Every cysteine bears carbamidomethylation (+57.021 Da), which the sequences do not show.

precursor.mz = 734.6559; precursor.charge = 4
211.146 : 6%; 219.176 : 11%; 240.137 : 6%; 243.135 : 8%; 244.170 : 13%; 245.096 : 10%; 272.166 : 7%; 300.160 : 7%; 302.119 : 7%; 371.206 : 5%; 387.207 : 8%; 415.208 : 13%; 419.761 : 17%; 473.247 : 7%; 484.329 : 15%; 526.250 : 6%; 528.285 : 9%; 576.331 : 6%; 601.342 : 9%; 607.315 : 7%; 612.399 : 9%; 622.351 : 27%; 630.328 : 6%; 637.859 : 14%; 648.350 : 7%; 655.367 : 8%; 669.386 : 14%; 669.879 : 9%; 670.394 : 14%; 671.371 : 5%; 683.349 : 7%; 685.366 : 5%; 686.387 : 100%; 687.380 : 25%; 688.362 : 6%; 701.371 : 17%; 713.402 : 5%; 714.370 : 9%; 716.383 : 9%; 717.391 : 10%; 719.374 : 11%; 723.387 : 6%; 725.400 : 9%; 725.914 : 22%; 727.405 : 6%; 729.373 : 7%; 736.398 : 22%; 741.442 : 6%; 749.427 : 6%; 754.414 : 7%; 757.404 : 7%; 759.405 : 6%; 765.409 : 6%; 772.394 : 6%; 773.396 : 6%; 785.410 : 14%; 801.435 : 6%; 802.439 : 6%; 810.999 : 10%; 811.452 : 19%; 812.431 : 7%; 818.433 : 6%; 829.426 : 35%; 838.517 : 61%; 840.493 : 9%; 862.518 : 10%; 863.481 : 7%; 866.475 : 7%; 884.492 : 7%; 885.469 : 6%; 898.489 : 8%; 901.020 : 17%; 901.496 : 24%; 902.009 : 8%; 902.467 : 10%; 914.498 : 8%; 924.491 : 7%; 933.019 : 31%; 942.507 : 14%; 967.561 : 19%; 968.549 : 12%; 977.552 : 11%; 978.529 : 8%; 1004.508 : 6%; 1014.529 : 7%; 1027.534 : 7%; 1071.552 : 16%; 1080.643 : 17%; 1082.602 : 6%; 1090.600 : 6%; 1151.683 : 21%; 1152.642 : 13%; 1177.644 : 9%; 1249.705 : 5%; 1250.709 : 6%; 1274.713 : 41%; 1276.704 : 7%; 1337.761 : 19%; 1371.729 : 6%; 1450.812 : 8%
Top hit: APALGGSFAGLEPM(ox)GLLWALEPEKPLVR
Reliability: very strong
Mods: oxidation on M14 | Precursor error: +9.1 ppm | Cleavages seen: 14 of 27 | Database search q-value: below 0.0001
Peaks accounted for: 838.52 (y7) | 829.43 (b10) | 933.02 (y16++) | 622.35 (y16+++) | 725.91 (y12++) | 1151.68 (y10) | 1337.76 (y11) | 967.56 (y8) | 901.02 (y16-CH4SO++) | 1080.64 (y9) | 701.37 (b8) | 419.76 (y7++) | 1071.55 (b12) | 484.33 (y4) | 942.51 (b11) | 669.39 (y11++) | 528.29 (internal PM(ox)GLL) | 714.37 (internal PM(ox)GLLW) | 924.49 (b11-H2O) | 683.35 (b8-H2O) | 302.12 (internal PM(ox)G) | 884.49 (y15++) | 773.40 (b9 M+1) | 772.39 (b9) | 1082.60 (y19++) | 240.14 (b3) | 371.21 (internal LWA)

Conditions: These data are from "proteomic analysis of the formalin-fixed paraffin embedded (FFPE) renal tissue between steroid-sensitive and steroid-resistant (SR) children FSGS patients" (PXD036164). The sample is from Homo sapiens. Recorded for this sample: material: kidney biopsy, formalin-fixed paraffin-embedded; clinical group: focal segmental glomerulosclerosis (children). Peptides were generated by digestion with trypsin. Instrument: Q Exactive HF (fragmentation by HCD).